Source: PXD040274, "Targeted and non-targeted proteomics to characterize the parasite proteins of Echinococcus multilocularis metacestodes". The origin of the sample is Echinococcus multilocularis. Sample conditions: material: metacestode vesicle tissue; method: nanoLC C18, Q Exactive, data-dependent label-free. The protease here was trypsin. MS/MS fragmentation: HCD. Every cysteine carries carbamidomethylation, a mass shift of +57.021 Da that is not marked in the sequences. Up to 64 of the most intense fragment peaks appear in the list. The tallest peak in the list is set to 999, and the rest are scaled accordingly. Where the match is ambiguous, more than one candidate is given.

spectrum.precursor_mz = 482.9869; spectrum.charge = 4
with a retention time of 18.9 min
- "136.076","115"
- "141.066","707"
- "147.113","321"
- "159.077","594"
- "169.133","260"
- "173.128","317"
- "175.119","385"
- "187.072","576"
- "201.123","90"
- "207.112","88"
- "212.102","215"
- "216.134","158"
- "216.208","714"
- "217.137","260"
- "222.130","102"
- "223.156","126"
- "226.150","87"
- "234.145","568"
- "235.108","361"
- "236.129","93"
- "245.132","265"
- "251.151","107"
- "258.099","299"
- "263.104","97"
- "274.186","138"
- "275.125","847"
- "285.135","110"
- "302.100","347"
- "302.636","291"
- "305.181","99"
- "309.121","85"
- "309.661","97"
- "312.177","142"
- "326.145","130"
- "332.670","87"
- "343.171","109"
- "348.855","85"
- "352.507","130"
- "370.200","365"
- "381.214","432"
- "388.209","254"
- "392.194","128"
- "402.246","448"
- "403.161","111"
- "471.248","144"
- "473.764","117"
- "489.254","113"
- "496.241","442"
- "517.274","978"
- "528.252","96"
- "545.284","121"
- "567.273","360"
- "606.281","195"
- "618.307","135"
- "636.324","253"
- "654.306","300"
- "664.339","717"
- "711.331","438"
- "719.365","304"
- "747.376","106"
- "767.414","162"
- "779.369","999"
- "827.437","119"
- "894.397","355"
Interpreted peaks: {"b2+": 275.13, "y2+": 234.15, "y4+": 496.24, "y7+": 711.33, "y3+": 381.21, "b3-H2O+": 370.20, "y5+": 567.27, "y1+": 147.11, "y6+": 654.31, "b4++": 245.13, "b3+": 388.21, "b5+": 636.32, "y2-H2O+": 216.13, "b4-H2O+": 471.25, "int PNN": 326.15, "b9++": 545.28, "b4+": 489.25, "b5-H2O++": 309.66, "b4-H2O++": 236.13}
Putative IDs:
1. HHITFKPNNEGSADFSK: 99%
Mods: none; Elemental formula: C85H125N25O27; Theoretical neutral mass: 1927.9177 Da; Matched intensity: 32%; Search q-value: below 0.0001; Organism: Echinococcus multilocularis; Measured neutral mass: 1927.918 Da; Stretches of unproven order: K6-N9
Probable second peptide in the scan: ADDFDQVR, 2+, precursor 483.22. Ions: y1+ 175.12, b2+ 187.07, y2+ 274.19, b3+ 302.10, y3+ 402.25, y4+ 517.27, y5+ 664.34, y6+ 779.37, y7+ 894.40